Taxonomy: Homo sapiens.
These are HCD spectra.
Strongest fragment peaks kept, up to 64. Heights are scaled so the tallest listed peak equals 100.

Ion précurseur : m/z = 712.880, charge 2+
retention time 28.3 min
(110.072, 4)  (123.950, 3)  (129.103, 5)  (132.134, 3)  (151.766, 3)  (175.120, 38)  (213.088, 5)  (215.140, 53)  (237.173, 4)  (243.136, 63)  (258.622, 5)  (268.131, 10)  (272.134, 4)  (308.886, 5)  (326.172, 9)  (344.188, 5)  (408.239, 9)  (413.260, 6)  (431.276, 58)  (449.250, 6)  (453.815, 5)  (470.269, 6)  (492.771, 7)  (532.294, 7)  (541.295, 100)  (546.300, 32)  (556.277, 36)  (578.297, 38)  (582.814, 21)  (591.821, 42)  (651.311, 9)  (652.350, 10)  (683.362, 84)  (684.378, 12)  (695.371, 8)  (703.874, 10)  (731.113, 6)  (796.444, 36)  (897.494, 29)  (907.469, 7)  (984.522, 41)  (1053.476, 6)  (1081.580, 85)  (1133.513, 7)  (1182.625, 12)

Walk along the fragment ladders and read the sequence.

Precursor: m/z 712.880; charge: 2+; neutral mass: 1423.745 Da.

y series, C-terminal end first, starting from the mass of water plus a proton (19.018):
y1 175.120: +156.102 = R
y3 431.276: +256.156 = maybe K + Q; order not shown
y4 546.300: +115.024 = D
y5 683.362: +137.062 = H
y6 796.444: +113.082 = L/I
y7 897.494: +101.050 = T
y8 984.522: +87.028 = S
y9 1081.580: +97.058 = P
y10 1182.625: +101.045 = T
Taking the last y ion from MH+ leaves 242.13 = maybe E + L/I, or K + N; order not shown

The b series is read from the N-terminus and starts from a proton (1.007):
b2 243.136: +242.129 = maybe E + L/I, or K + N; order not shown
b3 344.188: +101.052 = T

So far the sequence reads (242.129 Da)TPSTLHD(256.156 Da)R, with masses in place of the unread parts. Read L as L or I.

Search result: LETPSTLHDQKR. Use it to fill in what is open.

LE weighs 242.127, for the gap of 242.129.
QK weighs 256.154, for the gap of 256.156.
Its calculated mass is 1423.742 Da, and the precursor gives 1423.745.

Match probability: 0.99
Peak labels:
m/z 541.30: y9++
m/z 1081.58: y9
m/z 683.36: y5
m/z 243.14: b2
m/z 431.28: y3
m/z 215.14: a2
m/z 591.82: y10++
m/z 984.52: y8
m/z 175.12: y1
m/z 796.44: y6
m/z 546.30: y4
m/z 897.49: y7
m/z 582.81: y10-H2O++
m/z 1182.63: y10
m/z 703.87: precursor-H2O++
m/z 326.17: b3-H2O
m/z 651.31: int(PSTLHD)
m/z 492.77: y8++
m/z 532.29: y9-H2O++
m/z 449.25: y7++
m/z 344.19: b3
m/z 110.07: H immonium